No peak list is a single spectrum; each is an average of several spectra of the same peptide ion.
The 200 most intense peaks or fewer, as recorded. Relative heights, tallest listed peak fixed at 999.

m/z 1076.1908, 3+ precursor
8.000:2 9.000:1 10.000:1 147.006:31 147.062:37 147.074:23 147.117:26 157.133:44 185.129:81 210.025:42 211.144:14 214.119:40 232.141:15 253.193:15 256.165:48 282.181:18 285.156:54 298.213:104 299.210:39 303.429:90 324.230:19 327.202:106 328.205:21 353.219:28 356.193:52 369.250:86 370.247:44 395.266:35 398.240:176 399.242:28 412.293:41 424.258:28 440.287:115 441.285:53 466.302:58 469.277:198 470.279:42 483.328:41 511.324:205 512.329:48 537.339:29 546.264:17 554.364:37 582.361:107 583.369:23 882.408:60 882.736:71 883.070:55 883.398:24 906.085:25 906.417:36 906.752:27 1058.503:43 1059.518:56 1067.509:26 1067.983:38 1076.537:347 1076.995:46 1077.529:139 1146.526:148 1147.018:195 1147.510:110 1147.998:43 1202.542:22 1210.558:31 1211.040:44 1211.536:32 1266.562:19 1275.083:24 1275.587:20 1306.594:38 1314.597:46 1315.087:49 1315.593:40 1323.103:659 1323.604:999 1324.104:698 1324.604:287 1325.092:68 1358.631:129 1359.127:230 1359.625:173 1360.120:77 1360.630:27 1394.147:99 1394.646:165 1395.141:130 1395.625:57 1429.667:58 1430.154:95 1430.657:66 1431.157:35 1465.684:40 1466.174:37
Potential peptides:
- AILAAAAPQQPVASTQSEADRIMAC(cam)EEANGR: probable, 90%
Molecular formula: C132H220N42O48S2
Cleavages seen: 11 of 30
Fragment assignments:
m/z 232.141: y2
m/z 546.264: y5
m/z 1306.594: y11
m/z 1146.526: y21²⁺
m/z 1210.558: y22²⁺
m/z 1323.103: y24²⁺
m/z 1358.631: y25²⁺
m/z 1394.147: y26²⁺
m/z 1429.667: y27²⁺
m/z 185.129: b2
m/z 298.213: b3
m/z 369.250: b4
m/z 440.287: b5
m/z 511.324: b6
m/z 582.361: b7
m/z 1314.597: y24-NH3²⁺
m/z 157.133: a2
m/z 412.293: a5
m/z 483.328: a6
m/z 554.364: a7
m/z 214.119: int(AAA)
m/z 256.165: int(LAA)
m/z 285.156: int(AAAA)
m/z 327.202: int(LAAA)
m/z 328.205: int(LAAA)+i
m/z 370.247: b4+i
m/z 441.285: b5+i
m/z 512.329: b6+i
m/z 583.369: b7+i
m/z 1147.018: y21²⁺+i
m/z 1147.510: y21²⁺+2i
m/z 1147.998: y21²⁺+3i
m/z 1211.040: y22²⁺+i
m/z 1211.536: y22²⁺+2i
m/z 1315.087: y24-NH3²⁺+i
m/z 1315.593: y24-NH3²⁺+2i
m/z 1323.604: y24²⁺+i
m/z 1324.104: y24²⁺+2i
m/z 1324.604: y24²⁺+3i
m/z 1359.127: y25²⁺+i
m/z 1359.625: y25²⁺+2i
m/z 1360.120: y25²⁺+3i
m/z 1394.646: y26²⁺+i
m/z 1395.141: y26²⁺+2i
m/z 1395.625: y26²⁺+3i
m/z 1430.154: y27²⁺+i
m/z 1430.657: y27²⁺+2i
m/z 1431.157: y27²⁺+3i

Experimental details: This one is from Escherichia coli. Note that fragmentation was by HCD.